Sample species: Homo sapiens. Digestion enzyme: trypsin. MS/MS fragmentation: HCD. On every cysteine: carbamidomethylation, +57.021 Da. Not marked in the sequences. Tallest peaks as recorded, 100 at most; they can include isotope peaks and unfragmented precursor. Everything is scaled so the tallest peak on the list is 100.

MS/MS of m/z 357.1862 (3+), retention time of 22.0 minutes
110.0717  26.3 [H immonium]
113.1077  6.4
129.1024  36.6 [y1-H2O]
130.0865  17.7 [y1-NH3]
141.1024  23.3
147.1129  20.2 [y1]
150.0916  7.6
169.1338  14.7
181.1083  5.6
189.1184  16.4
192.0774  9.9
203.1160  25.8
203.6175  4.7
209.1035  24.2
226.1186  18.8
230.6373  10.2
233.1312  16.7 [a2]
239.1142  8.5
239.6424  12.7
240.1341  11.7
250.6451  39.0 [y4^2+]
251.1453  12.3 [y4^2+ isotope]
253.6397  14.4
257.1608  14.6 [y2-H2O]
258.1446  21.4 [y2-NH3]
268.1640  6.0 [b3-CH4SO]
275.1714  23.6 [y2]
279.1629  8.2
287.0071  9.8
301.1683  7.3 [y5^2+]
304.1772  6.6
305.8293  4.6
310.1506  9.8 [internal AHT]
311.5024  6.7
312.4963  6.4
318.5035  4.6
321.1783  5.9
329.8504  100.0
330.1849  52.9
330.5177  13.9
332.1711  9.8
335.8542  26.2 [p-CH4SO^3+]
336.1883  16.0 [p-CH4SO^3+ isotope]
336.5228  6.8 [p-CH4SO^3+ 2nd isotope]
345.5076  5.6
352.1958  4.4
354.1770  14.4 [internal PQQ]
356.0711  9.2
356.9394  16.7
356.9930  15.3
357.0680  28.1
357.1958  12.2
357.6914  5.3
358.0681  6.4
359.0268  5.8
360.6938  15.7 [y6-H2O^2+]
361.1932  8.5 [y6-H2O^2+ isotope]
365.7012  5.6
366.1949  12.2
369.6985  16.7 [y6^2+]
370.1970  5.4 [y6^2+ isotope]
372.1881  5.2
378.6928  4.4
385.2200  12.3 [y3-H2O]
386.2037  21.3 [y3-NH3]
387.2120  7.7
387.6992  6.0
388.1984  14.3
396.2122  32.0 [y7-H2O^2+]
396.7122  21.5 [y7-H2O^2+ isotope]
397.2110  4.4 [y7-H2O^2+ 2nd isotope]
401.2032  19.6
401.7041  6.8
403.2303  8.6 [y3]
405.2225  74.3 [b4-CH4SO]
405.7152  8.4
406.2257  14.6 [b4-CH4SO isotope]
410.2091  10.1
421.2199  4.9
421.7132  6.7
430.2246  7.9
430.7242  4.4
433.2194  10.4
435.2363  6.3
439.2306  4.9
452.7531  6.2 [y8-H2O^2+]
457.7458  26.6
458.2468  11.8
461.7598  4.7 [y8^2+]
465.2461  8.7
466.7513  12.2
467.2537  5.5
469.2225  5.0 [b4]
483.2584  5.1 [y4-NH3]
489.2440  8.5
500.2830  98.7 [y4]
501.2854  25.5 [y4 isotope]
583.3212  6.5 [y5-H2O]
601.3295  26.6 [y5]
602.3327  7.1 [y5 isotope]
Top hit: M(+15.99)LAHTPQQK
Conf.: 99%
Elemental formula: C45H76N14O14S | Theoretical neutral mass: 1068.5386 Da | Intensity explained: 49% | Cleavages seen: 7 of 8 | Protein: CCR4-NOT transcription complex subunit 1 (CNOT1, A5YKK6) | Observed mass: 1068.537 Da | Order taken from the database: L2-A3